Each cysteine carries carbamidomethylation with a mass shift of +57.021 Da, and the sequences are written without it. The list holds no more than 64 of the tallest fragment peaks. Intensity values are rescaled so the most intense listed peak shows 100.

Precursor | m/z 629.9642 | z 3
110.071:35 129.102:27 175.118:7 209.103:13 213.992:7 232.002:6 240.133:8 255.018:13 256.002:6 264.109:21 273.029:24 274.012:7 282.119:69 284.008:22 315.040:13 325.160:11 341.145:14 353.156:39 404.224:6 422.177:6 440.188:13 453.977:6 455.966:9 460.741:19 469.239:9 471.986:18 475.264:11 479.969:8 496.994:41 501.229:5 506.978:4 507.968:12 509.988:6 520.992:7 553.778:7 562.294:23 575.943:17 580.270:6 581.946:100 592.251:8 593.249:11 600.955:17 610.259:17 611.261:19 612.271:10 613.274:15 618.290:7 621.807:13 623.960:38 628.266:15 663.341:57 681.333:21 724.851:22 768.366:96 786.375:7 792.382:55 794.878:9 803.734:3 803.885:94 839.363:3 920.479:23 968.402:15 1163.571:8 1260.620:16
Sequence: SGHASSTPGGEKETSATQR 0.99
Modifications: none
Chemical formula: C74H122N26O32
Mass error: -0.6 ppm
Matched intensity: 74%
Protein: Mucin-1 (MUC1, P15941)
Location: 24-42
Organism: Homo sapiens
Measured neutral mass: 1886.871 Da
Fragment annotation: 110.071 Imm-H; 175.118 y1; 209.103 int HA; 264.109 b3-H2O; 282.119 b3; 325.160 a4; 341.145 int PGGE; 353.156 b4; 404.224 y3; 422.177 b5-H2O; 440.188 b5; 460.741 y8 2+; 469.239 int PGGEK; 475.264 y4; 553.778 y10 2+; 562.294 y5; 581.946 y17 3+; 600.955 y18 3+; 610.259 b7-H2O; 613.274 b13 2+; 621.807 y12-H2O 2+; 623.960 precursor-H2O 3+; 628.266 b7; 663.341 y6; 681.333 y13 2+; 724.851 y14 2+; 768.366 y15 2+; 792.382 y7; 794.878 y16-H2O 2+; 803.885 y16 2+; 839.363 b10; 920.479 y8; 968.402 b11; 1163.571 y11; 1260.620 y12

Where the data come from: Species of origin: Homo sapiens. The spectra were recorded with HCD fragmentation.